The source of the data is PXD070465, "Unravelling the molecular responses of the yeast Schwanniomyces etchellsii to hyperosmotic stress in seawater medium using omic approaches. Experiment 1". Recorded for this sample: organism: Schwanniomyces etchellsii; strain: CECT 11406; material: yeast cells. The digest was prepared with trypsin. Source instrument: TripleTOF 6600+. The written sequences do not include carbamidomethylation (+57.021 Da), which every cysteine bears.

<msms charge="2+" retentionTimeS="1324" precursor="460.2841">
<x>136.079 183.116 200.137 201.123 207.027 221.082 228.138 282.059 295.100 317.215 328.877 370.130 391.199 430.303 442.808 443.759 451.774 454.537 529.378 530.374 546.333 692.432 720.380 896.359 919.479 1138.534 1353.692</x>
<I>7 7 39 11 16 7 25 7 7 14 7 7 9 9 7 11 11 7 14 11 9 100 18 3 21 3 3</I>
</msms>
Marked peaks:
| m/z | ion |
|---|---|
| 200.137 | a2 |
| 228.138 | b2 |
| 317.215 | y3 |
| 391.199 | b3 |
| 430.303 | y4 |
| 451.774 | precursor-NH3(2+) |
| 529.378 | y5 |
| 692.432 | y6 |
Matches: {"NLYVLAVK": "secure"}
Explained intensity: 57%
Residues the ladder does not order: N1-L2, A6-K8